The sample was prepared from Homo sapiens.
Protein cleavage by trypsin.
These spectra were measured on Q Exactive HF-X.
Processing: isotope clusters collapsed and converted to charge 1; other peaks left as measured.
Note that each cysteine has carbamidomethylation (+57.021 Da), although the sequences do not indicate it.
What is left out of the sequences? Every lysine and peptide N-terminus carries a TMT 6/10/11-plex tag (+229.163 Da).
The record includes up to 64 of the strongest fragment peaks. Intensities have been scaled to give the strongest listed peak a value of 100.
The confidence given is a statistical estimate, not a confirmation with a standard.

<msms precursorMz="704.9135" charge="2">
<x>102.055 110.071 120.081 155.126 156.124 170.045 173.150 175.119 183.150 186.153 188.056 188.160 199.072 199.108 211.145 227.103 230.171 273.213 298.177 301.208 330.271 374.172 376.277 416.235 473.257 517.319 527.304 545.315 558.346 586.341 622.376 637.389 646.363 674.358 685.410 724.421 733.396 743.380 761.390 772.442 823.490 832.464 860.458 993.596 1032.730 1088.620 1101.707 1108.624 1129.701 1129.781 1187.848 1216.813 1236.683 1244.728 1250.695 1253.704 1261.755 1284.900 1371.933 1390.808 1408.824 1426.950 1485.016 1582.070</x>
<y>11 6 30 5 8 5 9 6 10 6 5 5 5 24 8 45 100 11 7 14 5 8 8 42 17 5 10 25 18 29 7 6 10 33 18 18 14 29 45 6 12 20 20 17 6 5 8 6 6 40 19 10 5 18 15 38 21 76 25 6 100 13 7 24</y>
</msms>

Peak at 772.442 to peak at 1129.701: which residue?
The spacing comes out at 357.259. That corresponds to lysine (K) with a TMT 6/10/11-plex tag, residue mass 357.258.

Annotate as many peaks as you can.
120.081 -> Imm-F | 230.171 -> cleaved tag | 273.213 -> a1 | 301.208 -> b1 | 416.235 -> b2 | 473.257 -> b3 | 558.346 -> a4 | 586.341 -> b4 | 622.376 -> b8^2 | 637.389 -> y3 | 685.410 -> b5 | 724.421 -> y4 | 772.442 -> b6 | 823.490 -> y5 | 993.596 -> y7 | 1101.707 -> a7 | 1108.624 -> y8 | 1129.701 -> b7 | 1408.824 -> precursor

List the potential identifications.
ADGIVSKNF
How sure: high, 99%

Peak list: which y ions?
y3, y4, y5, y7 and y8.

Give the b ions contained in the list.
b1, b2, b3, b4, b5, b6, b7 and b8.